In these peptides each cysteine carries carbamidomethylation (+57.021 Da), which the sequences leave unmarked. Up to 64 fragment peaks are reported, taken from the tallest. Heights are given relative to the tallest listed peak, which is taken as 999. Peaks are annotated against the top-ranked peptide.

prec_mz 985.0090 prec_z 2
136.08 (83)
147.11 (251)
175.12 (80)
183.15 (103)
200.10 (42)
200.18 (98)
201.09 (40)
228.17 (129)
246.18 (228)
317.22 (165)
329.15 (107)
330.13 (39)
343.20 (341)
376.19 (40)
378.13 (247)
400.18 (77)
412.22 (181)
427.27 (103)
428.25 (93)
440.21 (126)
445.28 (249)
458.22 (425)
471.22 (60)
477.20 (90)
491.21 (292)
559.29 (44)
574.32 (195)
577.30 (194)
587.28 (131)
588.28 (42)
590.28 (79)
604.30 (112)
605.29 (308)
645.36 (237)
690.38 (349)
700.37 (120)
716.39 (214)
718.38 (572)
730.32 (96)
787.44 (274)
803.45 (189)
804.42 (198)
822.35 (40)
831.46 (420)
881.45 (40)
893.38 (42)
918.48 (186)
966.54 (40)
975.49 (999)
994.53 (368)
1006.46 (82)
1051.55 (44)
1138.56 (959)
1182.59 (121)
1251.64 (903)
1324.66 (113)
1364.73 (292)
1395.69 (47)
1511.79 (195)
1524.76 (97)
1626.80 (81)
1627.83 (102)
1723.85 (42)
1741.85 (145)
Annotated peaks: 147.11 y1 +K, 246.18 y2 +V, 317.22 y3 +A, 445.28 y4 +Q, 574.32 y5 +E, 645.36 y6 +A, 716.39 y7 +A, 787.44 y8 +A, 918.48 y9 +M, 975.49 y10 +G, 1138.56 y11 +Y, 1251.64 y12 +L, 1364.73 y13 +I, 1511.79 y14 +F, 1741.85 y16 +DD, 228.17 b2 +KV, 343.20 b3 +D, 458.22 b4 +D, 605.29 b5 +F, 718.38 b6 +I, 831.46 b7 +L, 994.53 b8 +Y, 1051.55 b9 +G, 1182.59 b10 +M, 1324.66 b12 +AA, 1395.69 b13 +A, 1723.85 b16 +EQA, 427.27 y4-H2O, 428.25 y4-NH3, 440.21 b4-H2O, 587.28 b5-H2O, 700.37 b6-H2O, 200.18 a2, 577.30 a5, 690.38 a6, 966.54 a8, 200.10 internal-QA, 201.09 internal-AE, 329.15 internal-AEQ, 330.13 internal-VDD, 376.19 internal-DFI, 378.13 internal-DDF, 400.18 internal-AAEQ, 477.20 internal-VDDF, 491.21 internal-DDFI, 136.08 Y immonium
Best hit: KVDDFILYGMAAAEQAVK (confidence 99%)
Molecular formula: C89H141N21O27S; Theoretical neutral mass: 1968.0026 Da; Matched intensity: 87%; Source protein: 3-oxoacyl-[acyl-carrier-protein] synthase 2 (Pden_2904, A1B644); Protein's organism: Paracoccus denitrificans; Precursor neutral mass: 1968.003 Da; Residues whose order the peaks leave open: K1-V2

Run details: Origin (species): Paracoccus denitrificans PD1222. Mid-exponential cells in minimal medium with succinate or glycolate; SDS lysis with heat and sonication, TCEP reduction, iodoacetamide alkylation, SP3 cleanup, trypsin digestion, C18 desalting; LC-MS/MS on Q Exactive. Sample details: strain: PD1222; material: cells; time: mid-exponential phase; extract: SDS lysate, tryptic peptides (SP3). Cleaved with trypsin. Mass spectrometer used: Q Exactive.